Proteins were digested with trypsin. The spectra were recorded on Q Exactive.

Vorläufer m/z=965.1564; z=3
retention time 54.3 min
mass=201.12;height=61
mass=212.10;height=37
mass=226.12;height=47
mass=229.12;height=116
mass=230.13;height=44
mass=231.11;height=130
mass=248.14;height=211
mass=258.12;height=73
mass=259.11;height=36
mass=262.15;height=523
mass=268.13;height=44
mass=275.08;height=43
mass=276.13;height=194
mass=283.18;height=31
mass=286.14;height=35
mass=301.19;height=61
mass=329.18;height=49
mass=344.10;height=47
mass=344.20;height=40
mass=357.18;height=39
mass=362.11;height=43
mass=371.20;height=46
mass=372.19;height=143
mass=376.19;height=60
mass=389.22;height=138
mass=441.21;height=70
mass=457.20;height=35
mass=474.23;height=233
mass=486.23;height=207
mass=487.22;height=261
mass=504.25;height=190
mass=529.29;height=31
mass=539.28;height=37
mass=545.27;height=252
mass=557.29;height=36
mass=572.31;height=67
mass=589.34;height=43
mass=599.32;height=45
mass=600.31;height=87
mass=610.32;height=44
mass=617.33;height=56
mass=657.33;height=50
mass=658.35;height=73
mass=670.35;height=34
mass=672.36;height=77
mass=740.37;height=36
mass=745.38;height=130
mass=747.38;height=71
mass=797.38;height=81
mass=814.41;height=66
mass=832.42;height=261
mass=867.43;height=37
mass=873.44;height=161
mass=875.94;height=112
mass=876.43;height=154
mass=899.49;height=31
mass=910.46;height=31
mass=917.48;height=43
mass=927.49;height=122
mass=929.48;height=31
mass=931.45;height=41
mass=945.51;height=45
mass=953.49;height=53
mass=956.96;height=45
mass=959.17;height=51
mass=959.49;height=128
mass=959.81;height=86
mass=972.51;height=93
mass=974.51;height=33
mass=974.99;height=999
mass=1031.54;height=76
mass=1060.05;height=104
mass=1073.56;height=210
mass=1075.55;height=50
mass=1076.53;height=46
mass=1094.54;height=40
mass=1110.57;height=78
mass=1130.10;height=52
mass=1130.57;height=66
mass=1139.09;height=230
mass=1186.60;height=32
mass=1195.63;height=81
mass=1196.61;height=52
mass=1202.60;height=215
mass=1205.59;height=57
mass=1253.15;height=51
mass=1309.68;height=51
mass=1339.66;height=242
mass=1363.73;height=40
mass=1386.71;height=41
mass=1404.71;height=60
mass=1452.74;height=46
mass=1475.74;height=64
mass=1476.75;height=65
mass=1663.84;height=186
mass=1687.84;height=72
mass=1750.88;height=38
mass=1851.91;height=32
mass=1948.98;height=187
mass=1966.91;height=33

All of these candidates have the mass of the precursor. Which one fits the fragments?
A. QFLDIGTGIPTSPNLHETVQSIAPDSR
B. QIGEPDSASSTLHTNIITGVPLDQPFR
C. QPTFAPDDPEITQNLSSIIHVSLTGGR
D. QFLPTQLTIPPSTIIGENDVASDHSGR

Select A (QFLDIGTGIPTSPNLHETVQSIAPDSR). b and y ions matched in the spectrum: 30 for A, 1 for B, 3 for C and 5 for D.

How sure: 90%
Explained peaks: {"y2 +SR": 262.15, "y4 +PD": 474.23, "y5 +A": 545.27, "y6 +I": 658.35, "y7 +S": 745.38, "y8 +Q": 873.44, "y9 +V": 972.51, "y10 +T": 1073.56, "y11 +E": 1202.60, "y12 +H": 1339.66, "y13 +L": 1452.74, "y15 +PN": 1663.84, "y16 +S": 1750.88, "y16(2+)": 875.94, "y17 +T": 1851.91, "y18 +P": 1948.98, "y18(2+)": 974.99, "y19(2+) +I": 1031.54, "y20(2+) +G": 1060.05, "y21(2+) +T": 1110.57, "y22(2+) +G": 1139.09, "y23(2+) +I": 1195.63, "y24(2+) +D": 1253.15, "y25(2+) +L": 1309.68, "b2 +QF": 276.13, "b3 +L": 389.22, "b4 +D": 504.25, "b5 +I": 617.33, "b8 +GTG": 832.42, "b9 +I": 945.51, "y16-NH3(2+)": 867.43, "y22-NH3(2+)": 1130.57, "y23-H2O(2+)": 1186.60, "b2-H2O": 258.12, "b2-NH3": 259.11, "b3-H2O": 371.20, "b3-NH3": 372.19, "b4-H2O": 486.23, "b4-NH3": 487.22, "b5-H2O": 599.32, "b5-NH3": 600.31, "b6-NH3": 657.33, "b8-H2O": 814.41, "b9-H2O": 927.49, "a2": 248.14, "a5": 589.34, "p-H2O(3+)": 959.17, "p-NH3(3+)": 959.49, "int(TV)": 201.12, "int(PN)": 212.10, "int(LD)": 229.12, "int(DIG)": 286.14, "int(TVQ)": 329.18, "int(FLD)": 376.19, "int(PTSPNL)": 610.32, "y16(2+) 13C": 876.43}